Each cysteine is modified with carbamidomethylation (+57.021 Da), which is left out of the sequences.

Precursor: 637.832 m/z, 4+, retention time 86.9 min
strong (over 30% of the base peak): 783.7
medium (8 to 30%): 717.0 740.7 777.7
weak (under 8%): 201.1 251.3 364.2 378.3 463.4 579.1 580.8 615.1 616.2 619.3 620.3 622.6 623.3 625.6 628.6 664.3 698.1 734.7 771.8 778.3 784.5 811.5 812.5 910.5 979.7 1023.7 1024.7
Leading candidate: SIEAGTVEINEAGRKPDLPFGGYK
Probability: 0.90
PTMs: none; Calculated monoisotopic mass: 2547.2969 Da; Matched intensity: 64%; Backbone bonds with an ion: 5 of 23; Neutral mass: 2547.299 Da; Order not fixed by the main ion series: S1-I2, V7-K24
Fragment annotation: 664.3 = y18+++ | 698.1 = y19+++ | 717.0 = y20+++ | 740.7 = y21+++ | 783.7 = y22+++

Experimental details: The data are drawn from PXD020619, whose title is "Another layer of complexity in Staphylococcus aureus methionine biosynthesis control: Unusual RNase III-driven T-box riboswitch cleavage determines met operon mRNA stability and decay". Species sampled: Staphylococcus aureus subsp. aureus str. Newman. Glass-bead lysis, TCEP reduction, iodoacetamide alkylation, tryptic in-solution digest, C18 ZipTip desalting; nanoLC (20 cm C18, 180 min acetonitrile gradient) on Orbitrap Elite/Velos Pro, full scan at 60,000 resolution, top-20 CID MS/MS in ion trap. Enzyme used for proteolysis: trypsin. The experiment used CID for fragmentation. MS2 resolution: low (0.5 m/z tolerance).